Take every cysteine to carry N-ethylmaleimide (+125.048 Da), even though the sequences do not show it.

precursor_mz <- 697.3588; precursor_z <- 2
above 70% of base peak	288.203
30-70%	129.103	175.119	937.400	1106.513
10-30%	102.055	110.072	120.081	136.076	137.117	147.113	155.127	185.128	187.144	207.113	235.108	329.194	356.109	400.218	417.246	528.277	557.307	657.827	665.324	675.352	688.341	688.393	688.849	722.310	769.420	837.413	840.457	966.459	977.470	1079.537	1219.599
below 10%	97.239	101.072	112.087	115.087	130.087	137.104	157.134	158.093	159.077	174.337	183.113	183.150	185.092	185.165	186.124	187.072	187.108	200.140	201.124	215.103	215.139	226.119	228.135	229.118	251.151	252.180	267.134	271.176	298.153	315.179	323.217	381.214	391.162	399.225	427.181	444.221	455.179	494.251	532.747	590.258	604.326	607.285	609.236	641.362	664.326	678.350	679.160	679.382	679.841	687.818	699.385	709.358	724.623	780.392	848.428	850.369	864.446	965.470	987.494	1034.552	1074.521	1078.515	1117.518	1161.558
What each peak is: {"101.072": "imm Q", "102.055": "imm E", "112.087": "imm R-NH3", "136.076": "imm Y", "158.093": "y1-NH3", "159.077": "b2", "175.119": "y1", "271.176": "y2-NH3", "288.203": "y2", "298.153": "b3-NH3", "315.179": "b3", "400.218": "y3-NH3", "417.246": "y3", "528.277": "y4-H2O", "557.307": "b5", "688.849": "precursor-NH3 2+", "709.358": "y5", "837.413": "y6", "848.428": "b7", "966.459": "y7", "977.470": "b8", "1078.515": "a9", "1079.537": "y8", "1106.513": "b9", "1219.599": "b10"}
Hits:
1. GTRLEQYEQ[Deamidated]IR - near certain
Molecular formula: C59H96N18O21 | Calculated mass: 1392.6997 Da | Precursor mass error: +2.4 ppm | Explained intensity: 38% | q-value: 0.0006 | Protein: Inositol-3-phosphate synthase (Inos, O97477) | Position in protein: 201-211

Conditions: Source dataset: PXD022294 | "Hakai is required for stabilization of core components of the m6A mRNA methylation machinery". Species sampled: Drosophila melanogaster. Sample details: strain: S2R+; material: cells; silac mix: Hakai knockdown (heavy) vs lacZ control knockdown (light), forward. The digestion used trypsin. Run on Q Exactive Plus, fragmented with HCD.